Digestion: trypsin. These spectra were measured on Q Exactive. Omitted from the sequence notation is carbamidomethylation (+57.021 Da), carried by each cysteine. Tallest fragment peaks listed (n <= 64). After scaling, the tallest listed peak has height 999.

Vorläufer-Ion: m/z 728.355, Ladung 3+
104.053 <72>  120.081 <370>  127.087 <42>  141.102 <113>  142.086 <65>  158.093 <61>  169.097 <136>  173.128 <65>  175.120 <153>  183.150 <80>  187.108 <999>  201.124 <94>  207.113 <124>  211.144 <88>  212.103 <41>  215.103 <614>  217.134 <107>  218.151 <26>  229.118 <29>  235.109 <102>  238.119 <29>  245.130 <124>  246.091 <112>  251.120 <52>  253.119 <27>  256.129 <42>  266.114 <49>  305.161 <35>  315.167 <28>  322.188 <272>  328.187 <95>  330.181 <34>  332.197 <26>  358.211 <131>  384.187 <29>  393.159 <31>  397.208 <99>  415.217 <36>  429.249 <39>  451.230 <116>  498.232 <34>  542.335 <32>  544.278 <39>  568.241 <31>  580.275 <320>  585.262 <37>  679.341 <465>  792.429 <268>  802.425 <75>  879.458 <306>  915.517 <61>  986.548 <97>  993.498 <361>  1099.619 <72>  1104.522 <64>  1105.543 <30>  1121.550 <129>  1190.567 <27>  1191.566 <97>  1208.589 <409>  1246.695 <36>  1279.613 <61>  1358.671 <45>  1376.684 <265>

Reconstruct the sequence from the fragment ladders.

The neutral mass of the precursor (m/z 728.355, 3+) is 2182.043 Da.

y-ion series, C-terminus onward, starting at 19.018 (water plus a proton):
y1 175.120: +156.102 = R
y2 322.188: +147.068 = F
y3 451.230: +129.042 = E
y4 580.275: +129.045 = E
y5 679.341: +99.066 = V
y6 792.429: +113.088 = L/I
y7 879.458: +87.029 = S
y8 993.498: +114.040 = N
y9 1121.550: +128.052 = Q
y10 1208.589: +87.039 = S
y11 1279.613: +71.024 = A
y12 1376.684: +97.071 = P
Taking the last y ion from MH+ leaves 806.37 = residues not identified by this step

b series | from N-terminus | start H+ (1.007):
b2 215.103: +214.096 = a gap consistent with D + V
b3 328.187: +113.084 = L/I
b4 415.217: +87.030 = S
b ion 1190.567: +775.350 = residues not identified by this step

b 415.217 plus y 1376.684 differs from the neutral mass plus two protons by 392.16 = residues not identified by this step

The steps fix {214.096}LS{392.16}PASQNSLVEEFR, where a mass stands for residues that they leave open. Any L could be I.

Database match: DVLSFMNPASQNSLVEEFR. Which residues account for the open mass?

214.096 = DV (calculated 214.095)
392.16 = FMN (calculated 392.152)
Its calculated mass is 2182.036 Da, and the precursor gives 2182.043.

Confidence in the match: confident
Peak labels: a2 = 187.108 | b2 = 215.103 | y5 = 679.341 | y10 = 1208.589 | immonium F = 120.081 | y8 = 993.498 | y4 = 580.275 | y7 = 879.458 | y2 = 322.188 | y6 = 792.429 | y12 = 1376.684 | y1 = 175.120 | internal-PA = 169.097 | y9 = 1121.550 | internal-SF-CO = 207.113 | y3 = 451.230 | internal-PA-CO = 141.102 | internal-MN = 246.091 | internal-SF = 235.109 | b4-H2O = 397.208 | y10-NH3 = 1191.566 | b3 = 328.187 | internal-LS = 201.124 | immonium M = 104.053 | internal-LS-CO = 173.128 | y9-NH3 = 1104.522 | y1-NH3 = 158.093 | y11 = 1279.613 | y12-H2O = 1358.671 | internal-PAS = 256.129 | internal-NP = 212.103 | b5-H2O = 544.278 | internal-PASQNS = 585.262 | b4 = 415.217 | y2-NH3 = 305.161 | internal-PASQN = 498.232 | internal-FMN = 393.159 | internal-PASQ = 384.187 | internal-VE = 229.118 | internal-PAS-H2O = 238.119 | internal-NSL = 315.167 | b11 = 1190.567
Likely co-fragmented peptide: LPFLAILQEVDAK (2+), giving b2 = 211.144 | y2 = 218.151 | b3 = 358.211 | b5 = 542.335 | y8 = 915.517 | y9 = 986.548